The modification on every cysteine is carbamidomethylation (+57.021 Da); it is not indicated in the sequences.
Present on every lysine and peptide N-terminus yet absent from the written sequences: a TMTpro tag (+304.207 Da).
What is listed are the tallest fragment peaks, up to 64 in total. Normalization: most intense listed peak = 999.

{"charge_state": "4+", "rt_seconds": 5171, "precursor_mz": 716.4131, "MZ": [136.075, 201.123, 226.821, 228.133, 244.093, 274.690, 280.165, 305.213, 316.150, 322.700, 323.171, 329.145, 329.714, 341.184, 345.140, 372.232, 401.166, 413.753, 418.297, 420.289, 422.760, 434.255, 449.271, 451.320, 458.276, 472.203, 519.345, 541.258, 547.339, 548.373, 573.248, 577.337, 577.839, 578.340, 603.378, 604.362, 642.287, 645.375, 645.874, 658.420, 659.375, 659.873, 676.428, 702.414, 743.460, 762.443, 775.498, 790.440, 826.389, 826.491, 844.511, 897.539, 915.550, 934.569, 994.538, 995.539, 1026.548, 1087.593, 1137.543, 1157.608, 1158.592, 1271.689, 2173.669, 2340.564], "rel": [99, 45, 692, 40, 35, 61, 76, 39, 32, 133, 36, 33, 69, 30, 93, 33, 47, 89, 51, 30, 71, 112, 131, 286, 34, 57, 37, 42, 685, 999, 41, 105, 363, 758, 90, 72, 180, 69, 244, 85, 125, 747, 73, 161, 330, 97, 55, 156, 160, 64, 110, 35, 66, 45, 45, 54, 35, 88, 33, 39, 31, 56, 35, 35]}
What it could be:
#1 EIPVTAGDLDVTILSTGTVQPK	0.90
Explained intensity: 38% | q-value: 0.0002 | Protein match: Probable macrolide-specific efflux protein (Bd0708, Q6MPY0) | Species: Bdellovibrio bacteriovorus | Precursor neutral mass: 2861.623 Da
Marked peaks: [(451.320, "y1"), (548.373, "y2"), (274.690, "y2++"), (676.428, "y3"), (775.498, "y4"), (434.255, "b1"), (547.339, "b2"), (743.460, "b4"), (844.511, "b5"), (915.550, "b6"), (1087.593, "b8"), (658.420, "y3-H2O"), (458.276, "y6-H2O++"), (826.491, "b5-H2O"), (897.539, "b6-H2O"), (519.345, "a2"), (244.093, "int(AGD)"), (316.150, "int(DVT)"), (345.140, "int(TAGD)"), (401.166, "int(GDLD)"), (541.258, "int(PVTAGD)"), (305.213, "whole tag")]

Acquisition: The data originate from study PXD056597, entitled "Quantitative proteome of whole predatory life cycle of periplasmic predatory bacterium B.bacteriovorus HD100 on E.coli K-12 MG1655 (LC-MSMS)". The sample analysed here came from Bdellovibrio bacteriovorus HD100. Conditions of this sample: strain: HD100 and K-12 MG1655; material: cell pellet; genotype: wild type; medium: Ca/HEPES buffer. Peptides were produced with trypsin as the protease. Source instrument: Orbitrap Fusion Lumos.